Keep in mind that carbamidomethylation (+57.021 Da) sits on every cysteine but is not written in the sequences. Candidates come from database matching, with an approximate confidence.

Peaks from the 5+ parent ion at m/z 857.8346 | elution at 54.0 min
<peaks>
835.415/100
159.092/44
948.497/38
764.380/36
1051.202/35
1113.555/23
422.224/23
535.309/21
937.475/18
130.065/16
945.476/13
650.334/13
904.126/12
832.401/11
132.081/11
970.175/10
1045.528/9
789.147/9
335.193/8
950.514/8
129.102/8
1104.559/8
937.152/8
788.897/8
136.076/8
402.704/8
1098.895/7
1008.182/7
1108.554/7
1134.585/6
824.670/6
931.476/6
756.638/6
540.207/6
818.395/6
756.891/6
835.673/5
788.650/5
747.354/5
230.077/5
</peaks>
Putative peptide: AGNDAQKFIYESDVLWKHRSNIHVVNEWIANDISSTK (probable, 90%)
Precursor error: +0.3 ppm
Explained intensity: 74%
Protein match: Nicotinamide/nicotinic acid mononucleotide adenylyltransferase 1 (NMNAT1, Q9HAN9)
Location: 189-225
Neutral mass: 4284.137 Da
Order taken from the database: A1-F8, E11-H23, S35-K37
Fragment annotation:
- 335.193: y3
- 422.224: y4
- 535.309: y5
- 650.334: y6
- 764.380: y7
- 835.415: y8
- 948.497: y9
- 1134.585: y10
- 832.401: b8
- 945.476: b9
- 1108.554: b10
- 904.126: b23+++
- 937.152: b24+++
- 970.175: b25+++
- 1008.182: b26+++
- 1051.202: b27+++
- 129.102: y1-H2O
- 159.092: y3-H2O++
- 747.354: y7-NH3
- 818.395: y8-NH3
- 931.476: y9-NH3
- 540.207: b6-NH3
- 230.077: internal-ND
- 136.076: Y immonium

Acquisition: Species: Homo sapiens. The proteins were cleaved with trypsin. Peptides were fragmented with HCD.